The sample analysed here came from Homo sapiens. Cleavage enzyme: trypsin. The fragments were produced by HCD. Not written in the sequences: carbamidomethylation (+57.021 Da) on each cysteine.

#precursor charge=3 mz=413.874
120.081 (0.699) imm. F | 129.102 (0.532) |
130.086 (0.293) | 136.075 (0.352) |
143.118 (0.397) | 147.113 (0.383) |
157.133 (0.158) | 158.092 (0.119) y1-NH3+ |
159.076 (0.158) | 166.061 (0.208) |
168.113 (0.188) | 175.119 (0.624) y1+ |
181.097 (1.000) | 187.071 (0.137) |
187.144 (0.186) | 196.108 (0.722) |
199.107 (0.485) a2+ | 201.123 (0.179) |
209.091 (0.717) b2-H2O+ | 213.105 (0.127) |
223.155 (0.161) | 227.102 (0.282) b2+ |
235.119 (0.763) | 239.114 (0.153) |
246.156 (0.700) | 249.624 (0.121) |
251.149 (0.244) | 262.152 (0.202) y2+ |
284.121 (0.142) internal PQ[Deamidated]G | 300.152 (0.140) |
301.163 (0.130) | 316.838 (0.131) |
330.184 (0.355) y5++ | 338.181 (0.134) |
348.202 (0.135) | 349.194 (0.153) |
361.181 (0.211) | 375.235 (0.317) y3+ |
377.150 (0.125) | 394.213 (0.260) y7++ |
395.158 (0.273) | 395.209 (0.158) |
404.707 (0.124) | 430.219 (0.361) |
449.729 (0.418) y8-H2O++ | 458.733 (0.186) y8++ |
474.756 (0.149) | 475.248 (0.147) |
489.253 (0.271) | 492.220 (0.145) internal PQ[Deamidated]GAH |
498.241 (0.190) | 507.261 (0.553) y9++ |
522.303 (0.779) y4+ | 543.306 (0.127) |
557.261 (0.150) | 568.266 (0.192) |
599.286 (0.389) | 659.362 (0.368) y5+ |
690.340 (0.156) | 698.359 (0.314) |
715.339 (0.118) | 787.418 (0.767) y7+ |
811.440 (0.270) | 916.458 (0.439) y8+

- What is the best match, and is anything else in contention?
  EPPQ[Deamidated]GAHFLSR
Est. probability: 99%

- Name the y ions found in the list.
  y1, y2, y3, y4, y5, y7, y8 and y9.

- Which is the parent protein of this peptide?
  Dihydrofolate reductase (DHFR, P00374), residues 82 to 92.

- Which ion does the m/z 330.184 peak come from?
  Identity of m/z 330.184: y5++ - the last 5 residues (HFLSR), charge 2+.